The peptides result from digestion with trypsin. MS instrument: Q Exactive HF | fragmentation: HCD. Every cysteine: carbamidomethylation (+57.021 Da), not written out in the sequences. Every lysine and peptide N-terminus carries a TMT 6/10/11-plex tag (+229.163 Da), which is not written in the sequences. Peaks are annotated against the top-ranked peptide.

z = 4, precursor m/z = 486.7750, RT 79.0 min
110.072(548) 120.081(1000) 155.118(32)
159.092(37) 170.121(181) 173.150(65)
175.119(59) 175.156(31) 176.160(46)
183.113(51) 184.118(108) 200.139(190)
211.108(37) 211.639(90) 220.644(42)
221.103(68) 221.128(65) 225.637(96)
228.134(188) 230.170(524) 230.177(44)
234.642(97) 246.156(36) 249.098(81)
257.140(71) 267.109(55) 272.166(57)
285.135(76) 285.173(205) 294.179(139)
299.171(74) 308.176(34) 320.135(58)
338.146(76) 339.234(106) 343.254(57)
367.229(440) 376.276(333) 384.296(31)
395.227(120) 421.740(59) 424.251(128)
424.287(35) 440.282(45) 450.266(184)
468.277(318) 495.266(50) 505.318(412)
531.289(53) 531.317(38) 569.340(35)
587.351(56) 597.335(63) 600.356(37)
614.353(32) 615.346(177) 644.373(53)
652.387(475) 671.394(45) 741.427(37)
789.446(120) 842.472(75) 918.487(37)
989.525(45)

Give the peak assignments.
[(376.276, "y1+ +K"), (505.318, "y2+ +E"), (652.387, "y3+ +F"), (789.446, "y4+ +H"), (395.227, "y4++"), (918.487, "y5+ +E"), (989.525, "y6+ +A"), (495.266, "y6++"), (367.229, "b1+ +H"), (184.118, "b1++"), (468.277, "b2+ +T"), (234.642, "b2++"), (615.346, "b3+ +F"), (308.176, "b3++"), (842.472, "b5+ +LN"), (421.740, "b5++"), (450.266, "b2-H2O+"), (225.637, "b2-H2O++"), (597.335, "b3-H2O+"), (299.171, "b3-H2O++"), (339.234, "a1+"), (440.282, "a2+"), (587.351, "a3+"), (200.139, "int(LN-CO)"), (228.134, "int(LN)"), (249.098, "int(EH-H2O)"), (257.140, "int(HF-CO)"), (267.109, "int(EH)"), (285.135, "int(HF)"), (320.135, "int(AEH-H2O)"), (338.146, "int(AEH)"), (110.072, "imm H"), (120.081, "imm F"), (230.170, "intact tag")]

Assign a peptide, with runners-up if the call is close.
HTFLNIAEHFEK
Assignment confidence: high
Probably co-isolated: IMGTSPLQIDR [z=3] - y1+ 175.119, y4+ 531.289, b3+ 531.317, y5+ 644.373, y6+ 741.427